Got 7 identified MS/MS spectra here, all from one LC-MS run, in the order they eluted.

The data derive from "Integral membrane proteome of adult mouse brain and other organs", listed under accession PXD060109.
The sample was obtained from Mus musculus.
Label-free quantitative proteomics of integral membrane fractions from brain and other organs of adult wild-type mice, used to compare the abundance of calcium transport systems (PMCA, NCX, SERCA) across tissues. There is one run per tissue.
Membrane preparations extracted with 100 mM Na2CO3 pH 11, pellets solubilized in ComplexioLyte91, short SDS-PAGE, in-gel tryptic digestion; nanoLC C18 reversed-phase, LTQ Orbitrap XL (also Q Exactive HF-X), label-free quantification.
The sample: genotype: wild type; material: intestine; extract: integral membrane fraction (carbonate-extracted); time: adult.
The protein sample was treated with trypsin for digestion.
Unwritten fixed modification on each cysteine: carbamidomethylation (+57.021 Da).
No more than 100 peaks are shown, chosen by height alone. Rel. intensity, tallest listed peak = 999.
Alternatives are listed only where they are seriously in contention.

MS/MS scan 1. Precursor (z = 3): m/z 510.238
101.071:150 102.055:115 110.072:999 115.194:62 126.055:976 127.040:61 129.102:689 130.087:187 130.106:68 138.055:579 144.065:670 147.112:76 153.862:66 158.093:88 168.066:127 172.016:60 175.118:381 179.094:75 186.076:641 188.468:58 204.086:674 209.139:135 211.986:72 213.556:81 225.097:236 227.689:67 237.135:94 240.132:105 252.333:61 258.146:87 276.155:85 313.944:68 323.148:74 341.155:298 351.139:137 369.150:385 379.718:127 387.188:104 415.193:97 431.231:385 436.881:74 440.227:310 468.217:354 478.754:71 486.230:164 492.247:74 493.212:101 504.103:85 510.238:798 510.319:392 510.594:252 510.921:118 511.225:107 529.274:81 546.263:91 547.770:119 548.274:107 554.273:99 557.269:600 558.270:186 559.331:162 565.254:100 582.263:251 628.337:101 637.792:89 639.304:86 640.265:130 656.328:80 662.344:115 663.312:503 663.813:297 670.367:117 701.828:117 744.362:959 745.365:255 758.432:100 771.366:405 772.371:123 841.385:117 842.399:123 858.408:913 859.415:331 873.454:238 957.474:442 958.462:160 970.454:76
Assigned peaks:
ion	m/z
y1	175.118
y4	431.231
y5	546.263
y7	744.362
y8	858.408
y9	957.474
y10(2+)	547.770
b4	369.150
b5	468.217
b6	582.263
y1-NH3	158.093
y8-NH3	841.385
b4-H2O	351.139
a4	341.155
a5	440.227
HexNAc fragment	138.055
HexNAc fragment	144.065
HexNAc-2H2O	168.066
HexNAc-H2O	186.076
HexNAc	204.086
Y0(2+)	663.312
precursor(3+)	510.238
internal HV-CO	209.139
internal SH	225.097
internal HV	237.135
immonium H	110.072
y10(2+) isotope	548.274
Y0(2+) isotope	663.813
y7 isotope	745.365
y8 isotope	859.415
Ranking:
- GSSHVNPTDANAR and O-linked sugar of composition HexNAc1 (+203.079 Da), position not fixed by the fragments	0.90
Precursor neutral mass: 1527.692 Da

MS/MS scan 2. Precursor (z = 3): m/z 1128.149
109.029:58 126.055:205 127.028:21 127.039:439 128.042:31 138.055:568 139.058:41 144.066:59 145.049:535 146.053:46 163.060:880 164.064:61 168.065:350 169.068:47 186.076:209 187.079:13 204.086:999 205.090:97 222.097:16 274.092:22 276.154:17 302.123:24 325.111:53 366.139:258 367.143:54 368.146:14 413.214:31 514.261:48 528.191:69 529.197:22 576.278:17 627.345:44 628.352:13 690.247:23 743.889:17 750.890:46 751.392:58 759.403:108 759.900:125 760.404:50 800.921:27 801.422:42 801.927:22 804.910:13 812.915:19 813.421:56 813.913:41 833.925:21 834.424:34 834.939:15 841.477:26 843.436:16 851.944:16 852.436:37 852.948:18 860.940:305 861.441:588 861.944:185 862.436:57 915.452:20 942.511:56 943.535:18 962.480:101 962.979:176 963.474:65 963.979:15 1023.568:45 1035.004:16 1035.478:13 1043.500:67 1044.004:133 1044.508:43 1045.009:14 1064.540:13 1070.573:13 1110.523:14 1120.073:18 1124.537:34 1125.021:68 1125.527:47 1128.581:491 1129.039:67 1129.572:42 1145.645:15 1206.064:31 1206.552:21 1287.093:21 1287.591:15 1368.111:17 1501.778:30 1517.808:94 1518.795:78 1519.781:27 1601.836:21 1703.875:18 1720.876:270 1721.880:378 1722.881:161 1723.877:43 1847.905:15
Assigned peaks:
ion	m/z
y2	276.154
y3	413.214
y4	514.261
y5	627.345
y7	841.477
y9	1070.573
b5	576.278
HexNAc fragment	138.055
HexNAc fragment	144.066
HexNAc-2H2O	168.065
HexNAc-H2O	186.076
HexNAc	204.086
HexHexNAc	366.139
Hex2HexNAc	528.191
Y0(2+)	759.403
Y1(2+)	860.940
Y2(2+)	962.480
Y3(2+)	1043.500
Y4(2+)	1124.537
Y0	1517.808
Y1	1720.876
HexNAc fragment isotope	139.058
HexNAc-2H2O isotope	169.068
HexNAc-H2O isotope	187.079
HexNAc isotope	205.090
HexHexNAc isotope	367.143
HexHexNAc 2nd isotope	368.146
Hex2HexNAc isotope	529.197
y5 isotope	628.352
Y0(2+) isotope	759.900
Y0(2+) 2nd isotope	760.404
Y1(2+) isotope	861.441
Y1(2+) 2nd isotope	861.944
Y2(2+) isotope	962.979
Y2(2+) 2nd isotope	963.474
Y2(2+) 3rd isotope	963.979
Y3(2+) isotope	1044.004
Y3(2+) 2nd isotope	1044.508
Y3(2+) 3rd isotope	1045.009
Y1 isotope	1721.880
Y1 2nd isotope	1722.881
Y1 3rd isotope	1723.877
Ranking:
- FSVN[Glycan:HexNAc2Hex9]QTTLLTHEK	0.90
Chemical formula: C137H224N20O77; Monoisotopic mass: 3381.4227 Da; Explained intensity: 59%; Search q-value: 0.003; Protein match: Sucrase-isomaltase, intestinal (Mgam, A0A571BF69); Precursor neutral mass: 3381.425 Da

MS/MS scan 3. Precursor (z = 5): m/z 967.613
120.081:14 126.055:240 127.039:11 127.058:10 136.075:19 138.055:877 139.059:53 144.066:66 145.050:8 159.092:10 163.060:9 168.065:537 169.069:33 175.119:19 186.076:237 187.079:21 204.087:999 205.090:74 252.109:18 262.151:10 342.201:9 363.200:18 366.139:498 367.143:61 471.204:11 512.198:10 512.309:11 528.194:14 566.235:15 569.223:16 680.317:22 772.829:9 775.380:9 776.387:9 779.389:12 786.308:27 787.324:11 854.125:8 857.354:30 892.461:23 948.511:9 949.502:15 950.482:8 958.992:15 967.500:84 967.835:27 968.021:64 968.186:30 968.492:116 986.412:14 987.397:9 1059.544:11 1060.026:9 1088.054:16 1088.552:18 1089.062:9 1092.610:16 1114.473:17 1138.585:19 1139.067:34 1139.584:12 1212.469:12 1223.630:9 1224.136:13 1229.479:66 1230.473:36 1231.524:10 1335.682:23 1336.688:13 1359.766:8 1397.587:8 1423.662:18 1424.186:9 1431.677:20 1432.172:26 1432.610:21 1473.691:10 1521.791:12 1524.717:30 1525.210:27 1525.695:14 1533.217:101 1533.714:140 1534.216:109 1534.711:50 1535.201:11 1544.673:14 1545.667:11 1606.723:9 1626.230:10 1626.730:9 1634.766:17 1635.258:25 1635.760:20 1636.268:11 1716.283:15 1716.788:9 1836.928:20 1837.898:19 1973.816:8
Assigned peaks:
ion	m/z
y1	175.119
y3	363.200
b2	252.109
b5	566.235
b7	786.308
b8	857.354
b9	986.412
b10	1114.473
b11	1229.479
b11-NH3	1212.469
HexNAc fragment	138.055
HexNAc fragment	144.066
HexNAc-2H2O	168.065
HexNAc-H2O	186.076
HexNAc	204.087
HexHexNAc	366.139
Hex2HexNAc	528.194
Y0(2+)	1431.677
Y1(2+)	1533.217
Y2(2+)	1634.766
immonium F	120.081
immonium Y	136.075
HexNAc fragment isotope	139.059
HexNAc-2H2O isotope	169.069
HexNAc-H2O isotope	187.079
HexNAc isotope	205.090
HexHexNAc isotope	367.143
b11 isotope	1230.473
Y0(2+) isotope	1432.172
Y1(2+) isotope	1533.714
Y1(2+) 2nd isotope	1534.216
Y1(2+) 3rd isotope	1534.711
Y2(2+) isotope	1635.258
Y2(2+) 2nd isotope	1635.760
Y2(2+) 3rd isotope	1636.268
Ranking:
- NHNAEGYAEQDPAFWGADSLLVNTSR plus an N-glycan near 1972 Da; its composition is open	0.90
Precursor neutral mass: 4833.029 Da

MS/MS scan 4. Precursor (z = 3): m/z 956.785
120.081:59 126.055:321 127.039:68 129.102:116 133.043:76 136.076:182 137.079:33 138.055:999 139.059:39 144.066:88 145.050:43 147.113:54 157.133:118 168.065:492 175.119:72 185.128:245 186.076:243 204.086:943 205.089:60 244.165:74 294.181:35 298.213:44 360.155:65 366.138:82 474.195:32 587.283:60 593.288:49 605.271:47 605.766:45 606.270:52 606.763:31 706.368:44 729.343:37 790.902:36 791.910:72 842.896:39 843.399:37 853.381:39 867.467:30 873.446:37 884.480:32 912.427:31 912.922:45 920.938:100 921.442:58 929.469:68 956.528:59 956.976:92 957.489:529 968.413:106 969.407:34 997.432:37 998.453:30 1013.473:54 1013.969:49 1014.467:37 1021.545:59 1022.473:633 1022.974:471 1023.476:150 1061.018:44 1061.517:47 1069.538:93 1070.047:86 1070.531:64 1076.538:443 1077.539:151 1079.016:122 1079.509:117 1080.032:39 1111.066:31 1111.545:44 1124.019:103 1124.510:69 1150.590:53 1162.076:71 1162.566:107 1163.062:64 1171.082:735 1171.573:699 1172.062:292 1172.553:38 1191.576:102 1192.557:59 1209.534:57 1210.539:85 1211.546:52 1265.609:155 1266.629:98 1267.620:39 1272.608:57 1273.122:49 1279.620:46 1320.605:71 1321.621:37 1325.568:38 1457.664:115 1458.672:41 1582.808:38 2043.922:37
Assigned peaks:
ion	m/z
y1	175.119
y7	873.446
y15(2+)	920.938
b2	185.128
b3	298.213
b8	884.480
b9	1021.545
b10	1150.590
b11	1265.609
y15-NH3(2+)	912.427
b8-NH3	867.467
a2	157.133
HexNAc fragment	138.055
HexNAc fragment	144.066
HexNAc-2H2O	168.065
HexNAc-H2O	186.076
HexNAc	204.086
HexHexNAc	366.138
Y0(2+)	1069.538
Y1(2+)	1171.082
Y2(2+)	1272.608
internal PFD	360.155
internal PFDN	474.195
internal PFDNL	587.283
immonium F	120.081
immonium C(cam)	133.043
HexNAc fragment isotope	139.059
HexNAc isotope	205.089
y15-NH3(2+) isotope	912.922
y15(2+) isotope	921.442
Y0(2+) isotope	1070.047
Ranking:
- ALLPFDNLHEDPCLLTN[Glycan:HexNAc2Hex2]R	0.90
Chemical formula: C122H194N28O49S; Monoisotopic mass: 2867.3270 Da; Explained intensity: 42%; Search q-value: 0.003; Protein match: Eosinophil peroxidase (Epx, P49290); Precursor neutral mass: 2867.333 Da

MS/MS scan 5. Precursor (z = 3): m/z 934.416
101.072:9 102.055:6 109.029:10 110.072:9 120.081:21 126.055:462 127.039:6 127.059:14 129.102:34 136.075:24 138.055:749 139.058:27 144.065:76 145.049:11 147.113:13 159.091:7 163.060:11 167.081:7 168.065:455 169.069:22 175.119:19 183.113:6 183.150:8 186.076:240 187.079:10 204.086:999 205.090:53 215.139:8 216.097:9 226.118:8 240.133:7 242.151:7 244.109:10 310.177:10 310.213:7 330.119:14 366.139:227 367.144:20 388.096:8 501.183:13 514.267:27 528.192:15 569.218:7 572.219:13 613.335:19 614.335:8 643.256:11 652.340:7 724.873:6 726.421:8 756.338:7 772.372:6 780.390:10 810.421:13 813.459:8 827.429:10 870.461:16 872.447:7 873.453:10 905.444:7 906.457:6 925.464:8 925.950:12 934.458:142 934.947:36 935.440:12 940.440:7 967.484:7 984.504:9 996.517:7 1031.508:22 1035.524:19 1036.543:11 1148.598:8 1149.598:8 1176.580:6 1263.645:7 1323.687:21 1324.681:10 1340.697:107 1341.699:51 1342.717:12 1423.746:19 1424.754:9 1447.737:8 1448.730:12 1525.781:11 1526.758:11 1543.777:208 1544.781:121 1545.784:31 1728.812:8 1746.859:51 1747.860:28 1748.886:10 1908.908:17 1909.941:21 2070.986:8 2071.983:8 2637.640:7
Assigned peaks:
ion	m/z
y1	147.113
y2	310.177
y4	514.267
y5	613.335
y1-H2O	129.102
b8-NH3	810.421
HexNAc fragment	138.055
HexNAc fragment	144.065
HexNAc-2H2O	168.065
HexNAc-H2O	186.076
HexNAc	204.086
HexHexNAc	366.139
Hex2HexNAc	528.192
Y0	1340.697
Y1	1543.777
Y2	1746.859
Y3	1908.908
immonium F	120.081
immonium Y	136.075
HexNAc fragment isotope	139.058
HexNAc-2H2O isotope	169.069
HexNAc-H2O isotope	187.079
HexNAc isotope	205.090
HexHexNAc isotope	367.144
y5 isotope	614.335
Y0 isotope	1341.699
Y1 isotope	1544.781
Y1 2nd isotope	1545.784
Y2 isotope	1747.860
Ranking:
- GWLN[Glycan:HexNAc4Hex4]GSLVGFYK	0.90
Chemical formula: C121H185N19O56; Monoisotopic mass: 2800.2213 Da; Explained intensity: 74%; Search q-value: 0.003; Protein match: Glutamyl aminopeptidase (Enpep, P16406); Precursor neutral mass: 2800.226 Da

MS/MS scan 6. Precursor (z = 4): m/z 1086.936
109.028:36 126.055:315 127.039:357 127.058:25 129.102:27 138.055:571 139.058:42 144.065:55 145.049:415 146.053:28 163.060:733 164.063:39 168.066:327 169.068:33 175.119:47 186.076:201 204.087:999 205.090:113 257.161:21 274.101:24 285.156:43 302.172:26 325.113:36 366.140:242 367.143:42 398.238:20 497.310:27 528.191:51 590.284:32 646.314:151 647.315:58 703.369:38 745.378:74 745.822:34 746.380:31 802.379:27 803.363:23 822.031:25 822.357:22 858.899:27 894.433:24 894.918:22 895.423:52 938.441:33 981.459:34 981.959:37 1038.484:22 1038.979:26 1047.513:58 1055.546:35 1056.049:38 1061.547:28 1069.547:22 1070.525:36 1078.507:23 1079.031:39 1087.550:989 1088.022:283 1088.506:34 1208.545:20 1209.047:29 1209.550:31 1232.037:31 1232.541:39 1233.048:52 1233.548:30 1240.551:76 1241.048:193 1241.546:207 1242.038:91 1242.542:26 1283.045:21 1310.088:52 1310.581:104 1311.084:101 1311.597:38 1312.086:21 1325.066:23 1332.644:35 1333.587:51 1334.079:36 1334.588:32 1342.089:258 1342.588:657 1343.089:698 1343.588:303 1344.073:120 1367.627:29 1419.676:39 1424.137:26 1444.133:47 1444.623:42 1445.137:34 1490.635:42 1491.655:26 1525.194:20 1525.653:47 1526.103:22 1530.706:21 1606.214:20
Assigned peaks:
ion	m/z
y1	175.119
y5	646.314
y6	745.378
y12	1490.635
y12(2+)	745.822
y14(2+)	858.899
y15(2+)	894.433
y17(2+)	981.459
y18(2+)	1038.484
b3	274.101
b12	1208.545
HexNAc fragment	138.055
HexNAc fragment	144.065
HexNAc-2H2O	168.066
HexNAc-H2O	186.076
HexNAc	204.087
HexHexNAc	366.140
Hex2HexNAc	528.191
Y0(2+)	1240.551
Y1(2+)	1342.089
HexNAc fragment isotope	139.058
HexNAc-2H2O isotope	169.068
HexNAc isotope	205.090
HexHexNAc isotope	367.143
y5 isotope	647.315
y6 isotope	746.380
y17(2+) isotope	981.959
y18(2+) isotope	1038.979
Y0(2+) isotope	1241.048
Y0(2+) 2nd isotope	1241.546
Y0(2+) 3rd isotope	1242.038
Y1(2+) isotope	1342.588
Y1(2+) 2nd isotope	1343.089
Y1(2+) 3rd isotope	1343.588
Ranking:
- ASDMN[Glycan:HexNAc2Hex9]SSALISMM[Oxidation]HQDVPWGMR	0.90
Chemical formula: C172H278N32O89S4; Monoisotopic mass: 4343.7094 Da; Explained intensity: 53%; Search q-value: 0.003; Protein match: Lactase/phlorizin hydrolase (Lct, F8VPT3); Precursor neutral mass: 4343.715 Da

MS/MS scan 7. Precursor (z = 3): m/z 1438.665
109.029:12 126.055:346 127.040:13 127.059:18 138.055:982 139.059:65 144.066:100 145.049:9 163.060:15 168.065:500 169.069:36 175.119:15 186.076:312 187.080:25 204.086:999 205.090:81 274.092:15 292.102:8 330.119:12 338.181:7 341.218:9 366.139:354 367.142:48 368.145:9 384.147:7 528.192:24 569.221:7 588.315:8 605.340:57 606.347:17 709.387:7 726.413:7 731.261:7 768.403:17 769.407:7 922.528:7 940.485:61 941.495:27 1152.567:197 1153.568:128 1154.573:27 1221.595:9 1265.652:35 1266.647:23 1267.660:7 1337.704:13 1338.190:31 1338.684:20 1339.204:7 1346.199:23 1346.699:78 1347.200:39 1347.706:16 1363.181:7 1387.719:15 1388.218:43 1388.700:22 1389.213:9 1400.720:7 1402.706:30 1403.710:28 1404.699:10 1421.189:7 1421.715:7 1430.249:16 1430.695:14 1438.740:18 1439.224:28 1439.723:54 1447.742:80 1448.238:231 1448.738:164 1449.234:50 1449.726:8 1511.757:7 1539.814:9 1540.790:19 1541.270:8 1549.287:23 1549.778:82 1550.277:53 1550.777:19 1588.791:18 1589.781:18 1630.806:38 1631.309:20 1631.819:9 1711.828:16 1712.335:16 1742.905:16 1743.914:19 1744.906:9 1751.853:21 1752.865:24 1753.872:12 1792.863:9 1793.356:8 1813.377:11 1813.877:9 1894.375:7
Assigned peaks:
ion	m/z
y1	175.119
y5	605.340
y6	768.403
y8	940.485
y10	1152.567
y11	1265.652
y12	1402.706
y13	1588.791
y14	1751.853
HexNAc fragment	138.055
HexNAc fragment	144.066
HexNAc-2H2O	168.065
HexNAc-H2O	186.076
HexNAc	204.086
HexHexNAc	366.139
Hex2HexNAc	528.192
Y0(2+)	1346.199
Y1(2+)	1447.742
Y2(2+)	1549.287
HexNAc fragment isotope	139.059
HexNAc-2H2O isotope	169.069
HexNAc-H2O isotope	187.080
HexNAc isotope	205.090
HexHexNAc isotope	367.142
HexHexNAc 2nd isotope	368.145
y5 isotope	606.347
y6 isotope	769.407
y8 isotope	941.495
y10 isotope	1153.568
y10 2nd isotope	1154.573
y11 isotope	1266.647
y11 2nd isotope	1267.660
y12 isotope	1403.710
Y1(2+) isotope	1448.238
Y1(2+) 2nd isotope	1448.738
Y1(2+) 3rd isotope	1449.234
Y2(2+) isotope	1549.778
Y2(2+) 2nd isotope	1550.277
Y2(2+) 3rd isotope	1550.777
y13 isotope	1589.781
y14 isotope	1752.865
y14 2nd isotope	1753.872
Ranking:
- GILGLSN[Glycan:HexNAc4Hex5]ATIYWHIPDTAYPGIYR	0.90
Chemical formula: C189H289N35O79; Monoisotopic mass: 4312.9673 Da; Explained intensity: 80%; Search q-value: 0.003; Protein match: Neutral ceramidase (Asah2, Q9JHE3); Precursor neutral mass: 4312.973 Da